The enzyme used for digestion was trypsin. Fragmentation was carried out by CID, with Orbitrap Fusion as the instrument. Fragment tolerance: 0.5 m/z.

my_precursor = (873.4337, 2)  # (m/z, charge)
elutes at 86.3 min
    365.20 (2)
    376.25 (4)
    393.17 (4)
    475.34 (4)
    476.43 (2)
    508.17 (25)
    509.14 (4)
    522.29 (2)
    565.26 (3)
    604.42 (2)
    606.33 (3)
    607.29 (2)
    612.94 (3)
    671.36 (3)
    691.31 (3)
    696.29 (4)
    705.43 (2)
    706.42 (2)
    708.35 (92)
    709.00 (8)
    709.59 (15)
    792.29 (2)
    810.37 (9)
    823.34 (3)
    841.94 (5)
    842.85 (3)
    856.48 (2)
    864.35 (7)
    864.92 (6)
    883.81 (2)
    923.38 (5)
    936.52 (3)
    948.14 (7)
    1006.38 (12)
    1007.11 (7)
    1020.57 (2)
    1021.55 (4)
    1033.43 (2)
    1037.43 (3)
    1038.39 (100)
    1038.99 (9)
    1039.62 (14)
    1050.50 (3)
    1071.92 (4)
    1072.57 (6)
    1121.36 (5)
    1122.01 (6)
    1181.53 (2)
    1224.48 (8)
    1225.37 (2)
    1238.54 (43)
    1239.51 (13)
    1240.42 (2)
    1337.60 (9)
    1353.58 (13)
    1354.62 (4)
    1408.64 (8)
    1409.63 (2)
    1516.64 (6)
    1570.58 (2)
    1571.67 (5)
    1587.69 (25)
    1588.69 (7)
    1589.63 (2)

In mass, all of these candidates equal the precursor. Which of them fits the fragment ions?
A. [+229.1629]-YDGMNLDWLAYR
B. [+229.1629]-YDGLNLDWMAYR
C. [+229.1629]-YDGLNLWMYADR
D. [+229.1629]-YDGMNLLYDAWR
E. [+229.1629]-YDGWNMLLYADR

The answer is A, [+229.1629]-YDGMNLDWLAYR.

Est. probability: 99%
Marked peaks:
522.29  y4
708.35  y5
823.34  y6
936.52  y7
1050.50  y8
1181.53  y9
1238.54  y10
1353.58  y11
393.17  b1
508.17  b2
565.26  b3
696.29  b4
810.37  b5
923.38  b6
1038.39  b7
1224.48  b8
1337.60  b9
1408.64  b10
1571.67  b11
691.31  y5-NH3
1033.43  y8-NH3
792.29  b5-H2O
1021.55  b7-NH3
365.20  a1
864.35  precursor-H2O++
509.14  b2 13C
1225.37  b8 13C
1239.51  y10 13C
1354.62  y11 13C
1409.63  b10 13C